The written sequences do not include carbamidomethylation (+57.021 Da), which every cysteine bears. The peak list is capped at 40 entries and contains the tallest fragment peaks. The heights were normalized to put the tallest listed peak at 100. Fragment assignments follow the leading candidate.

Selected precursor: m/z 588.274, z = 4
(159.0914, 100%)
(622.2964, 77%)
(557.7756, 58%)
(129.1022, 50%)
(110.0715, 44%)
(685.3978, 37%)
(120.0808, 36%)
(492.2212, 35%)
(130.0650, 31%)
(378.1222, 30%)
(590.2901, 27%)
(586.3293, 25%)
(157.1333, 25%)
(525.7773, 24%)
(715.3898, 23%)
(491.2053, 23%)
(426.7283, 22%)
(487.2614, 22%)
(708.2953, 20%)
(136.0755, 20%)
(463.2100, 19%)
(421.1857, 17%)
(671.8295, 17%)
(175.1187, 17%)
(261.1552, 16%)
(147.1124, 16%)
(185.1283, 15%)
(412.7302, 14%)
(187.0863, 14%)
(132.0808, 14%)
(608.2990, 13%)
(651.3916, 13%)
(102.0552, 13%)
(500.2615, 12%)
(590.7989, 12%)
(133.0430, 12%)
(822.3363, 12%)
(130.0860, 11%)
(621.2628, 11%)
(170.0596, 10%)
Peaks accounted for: y1 +K = 147.11, y2 +N = 261.16, y3 +C = 421.19, y4 +A = 492.22, y5 +E = 621.26, y6 +S = 708.30, y7 +N = 822.34, b6 = 715.39, b7²⁺ +H = 426.73, b8²⁺ +F = 500.26, b9²⁺ +D = 557.78, b10²⁺ +E = 622.30, b11²⁺ +V = 671.83, y1-H2O = 129.10, y1-NH3 = 130.09, b2-NH3²⁺ = 120.08, b6-CH4SO = 651.39, immonium E = 102.06, immonium H = 110.07, immonium C(cam) = 133.04, immonium W = 159.09
Candidate: RVLM(ox)AQHFDEVWNSEACNK
Confidence: 0.99
Mods: oxidation on M4; Chemical formula: C100H152N30O32S2; Calculated mass: 2349.0630 Da; Intensity explained: 61%; Species: Homo sapiens; Observed mass: 2349.067 Da; Order not fixed by the main ion series: R1-Q6

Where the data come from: The sample comes from Homo sapiens. The sample: material: peripheral blood mononuclear cells; treatment: inflammatory stimulation plus dexamethasone; extract: nuclear proteins; method: Q Exactive LC-MS/MS. Proteins were digested with trypsin. Fragmentation method: HCD.